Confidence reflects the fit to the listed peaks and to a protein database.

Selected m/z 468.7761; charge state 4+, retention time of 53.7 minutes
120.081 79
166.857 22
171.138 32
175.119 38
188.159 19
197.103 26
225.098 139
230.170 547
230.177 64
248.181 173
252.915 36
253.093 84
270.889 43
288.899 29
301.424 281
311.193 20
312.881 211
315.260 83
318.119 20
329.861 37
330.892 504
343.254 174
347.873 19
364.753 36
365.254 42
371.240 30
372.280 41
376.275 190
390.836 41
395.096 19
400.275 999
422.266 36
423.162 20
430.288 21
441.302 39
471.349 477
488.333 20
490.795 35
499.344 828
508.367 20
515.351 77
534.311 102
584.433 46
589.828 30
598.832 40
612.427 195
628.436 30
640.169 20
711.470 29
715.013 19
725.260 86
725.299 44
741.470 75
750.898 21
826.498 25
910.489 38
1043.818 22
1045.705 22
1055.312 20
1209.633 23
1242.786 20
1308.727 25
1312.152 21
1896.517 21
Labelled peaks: [(197.103, "internal SH-CO"), (225.098, "internal SH"), (230.170, "cleaved tag"), (253.093, "internal HD"), (315.260, "a1"), (343.254, "b1"), (372.280, "a2"), (376.275, "y1"), (400.275, "b2"), (471.349, "a3"), (499.344, "b3"), (515.351, "y2-NH3"), (584.433, "a4"), (612.427, "b4"), (628.436, "y3-NH3"), (741.470, "b5")]
Candidates:
1. [TMT6plex]-LGVLESHDM[Oxidation]LRK[TMT6plex] (near certain, 99%)
Calculated mass: 1871.0704 Da
Error: +2.6 ppm
Bonds covered: 6 of 11
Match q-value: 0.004
Source protein: Ubiquitin-protein ligase E3B (Ube3b, Q9ES34)
Location: 275-286
Organism: Mus musculus
Precursor neutral mass: 1871.075 Da

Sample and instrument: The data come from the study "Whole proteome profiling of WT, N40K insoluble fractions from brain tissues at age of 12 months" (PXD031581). The sample derives from Mus musculus. Sample details: run type: fraction series; material: hippocampus; time: 12 months of age; extract: RIPA-insoluble fraction (8 M urea, 2% SDS); tmt mix: wild type and N40K transgenic; fraction: 25. The digestion used trypsin. The mass spectrometer used was Q Exactive HF, with HCD as the fragmentation method.